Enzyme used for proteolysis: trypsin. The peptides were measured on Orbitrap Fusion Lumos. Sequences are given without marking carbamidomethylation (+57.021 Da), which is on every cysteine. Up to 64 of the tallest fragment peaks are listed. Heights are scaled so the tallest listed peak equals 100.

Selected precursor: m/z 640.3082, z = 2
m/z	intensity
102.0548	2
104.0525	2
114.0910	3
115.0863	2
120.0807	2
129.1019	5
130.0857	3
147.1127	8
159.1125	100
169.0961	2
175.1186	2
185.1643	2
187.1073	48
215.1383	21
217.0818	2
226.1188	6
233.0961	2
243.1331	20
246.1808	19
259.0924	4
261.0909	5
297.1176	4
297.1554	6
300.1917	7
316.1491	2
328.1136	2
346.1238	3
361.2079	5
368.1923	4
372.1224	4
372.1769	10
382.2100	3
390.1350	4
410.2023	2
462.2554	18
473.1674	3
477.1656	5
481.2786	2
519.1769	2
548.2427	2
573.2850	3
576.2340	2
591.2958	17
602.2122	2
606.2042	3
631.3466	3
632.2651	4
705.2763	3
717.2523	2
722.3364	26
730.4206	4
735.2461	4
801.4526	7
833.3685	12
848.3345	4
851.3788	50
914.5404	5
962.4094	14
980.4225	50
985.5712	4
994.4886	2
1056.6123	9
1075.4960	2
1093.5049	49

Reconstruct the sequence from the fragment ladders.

Precursor m/z 640.3082, charge 2+, neutral mass 1278.602 Da.

y ladder from the C-terminus, baseline water + proton = 19.018:
y1 147.1127: +128.0949 = K
y2 246.1808: +99.0681 = V
y3 361.2079: +115.0271 = D
y4 462.2554: +101.0475 = T
y5 591.2958: +129.0404 = E
y6 722.3364: +131.0406 = M
y7 851.3788: +129.0424 = E
y8 980.4225: +129.0437 = E
y9 1093.5049: +113.0824 = L/I
Gap between the last y ion and the whole peptide (MH+): 186.10 = possibly S + V

Here is the b series, read from the N-terminus and starting from a proton (1.007):
b2 187.1073: +186.1000 = possibly S + V
b3 300.1917: +113.0844 = L/I

Combined: {186.1000}LEEMETDVK. These steps give only the mass of each gap. Mass does not tell L from I, so L stands for either.

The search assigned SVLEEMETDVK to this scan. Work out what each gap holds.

186.1000: SV, 186.100 by calculation
Whole peptide: calculated 1278.601 Da, measured 1278.602.

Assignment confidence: almost certain, 99%
Fragment ions:
| m/z | ion |
|---|---|
| 102.0548 | immonium E |
| 104.0525 | immonium M |
| 129.1019 | y1-H2O |
| 130.0857 | y1-NH3 |
| 147.1127 | y1 |
| 159.1125 | a2 |
| 169.0961 | b2-H2O |
| 187.1073 | b2 |
| 215.1383 | LE-CO internal |
| 217.0818 | TD internal |
| 233.0961 | EM-CO internal |
| 243.1331 | LE internal |
| 246.1808 | y2 |
| 259.0924 | EE internal |
| 261.0909 | EM internal |
| 300.1917 | b3 |
| 316.1491 | TDV internal |
| 328.1136 | ETD-H2O internal |
| 346.1238 | ETD internal |
| 361.2079 | y3 |
| 372.1224 | EEM-H2O internal |
| 372.1769 | LEE internal |
| 390.1350 | EEM internal |
| 462.2554 | y4 |
| 477.1656 | METD internal |
| 519.1769 | EEME internal |
| 573.2850 | y5-H2O |
| 591.2958 | y5 |
| 722.3364 | y6 |
| 833.3685 | y7-H2O |
| 851.3788 | y7 |
| 962.4094 | y8-H2O |
| 980.4225 | y8 |
| 1075.4960 | y9-H2O |
| 1093.5049 | y9 |